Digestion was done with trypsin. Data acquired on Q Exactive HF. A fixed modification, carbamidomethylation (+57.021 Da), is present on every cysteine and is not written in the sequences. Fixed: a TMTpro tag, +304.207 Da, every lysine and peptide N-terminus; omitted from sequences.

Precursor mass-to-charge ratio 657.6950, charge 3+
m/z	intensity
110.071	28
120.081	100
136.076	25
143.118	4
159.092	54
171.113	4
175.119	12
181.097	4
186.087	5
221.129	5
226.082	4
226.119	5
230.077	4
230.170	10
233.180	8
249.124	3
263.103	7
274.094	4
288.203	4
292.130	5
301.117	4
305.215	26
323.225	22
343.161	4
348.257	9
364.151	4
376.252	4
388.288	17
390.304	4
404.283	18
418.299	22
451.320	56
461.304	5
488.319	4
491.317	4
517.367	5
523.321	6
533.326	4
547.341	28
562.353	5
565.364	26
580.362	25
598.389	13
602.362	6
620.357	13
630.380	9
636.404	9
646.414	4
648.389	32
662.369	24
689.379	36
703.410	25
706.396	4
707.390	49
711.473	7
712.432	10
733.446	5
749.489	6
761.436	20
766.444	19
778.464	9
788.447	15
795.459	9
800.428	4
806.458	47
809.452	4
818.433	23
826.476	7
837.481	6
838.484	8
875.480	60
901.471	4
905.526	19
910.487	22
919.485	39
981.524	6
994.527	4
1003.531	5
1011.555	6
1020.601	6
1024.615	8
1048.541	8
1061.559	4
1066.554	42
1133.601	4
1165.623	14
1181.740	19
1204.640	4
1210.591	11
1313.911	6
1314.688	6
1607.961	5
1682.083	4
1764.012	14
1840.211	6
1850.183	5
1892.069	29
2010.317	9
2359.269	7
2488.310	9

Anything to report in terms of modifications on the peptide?
No, there is none to report.

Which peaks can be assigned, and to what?
y1 +R at 175.119, y2 +L at 288.203, y4 +SI at 488.319, y5 +N at 602.362, y6 +T at 703.410, y7 +D at 818.433, y8 +T at 919.485, y9 +F at 1066.554, y10 +V at 1165.623, b1 +V at 404.283, b2 +S at 491.317, b3 +E at 620.357, b4 +S at 707.390, b5 +V at 806.458, b6 +V at 905.526, y7-H2O at 800.428, y8-H2O at 901.471, y9-H2O at 1048.541, b4-H2O at 689.379, b5-H2O at 788.447, a5 at 778.464, internal FTD at 364.151, immonium F at 120.081, intact tag at 305.215

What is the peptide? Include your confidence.
VSESVVFTDTNSILR, probability 99%
Looks chimeric with: VEEVNWAAWEK/3 at m/z 657.03, with y1 at 451.320, b2 at 533.326, y2 at 580.362, b3 at 662.369, b4 at 761.436, y3 at 766.444, y4 at 837.481, b5 at 875.480, b6 at 1061.559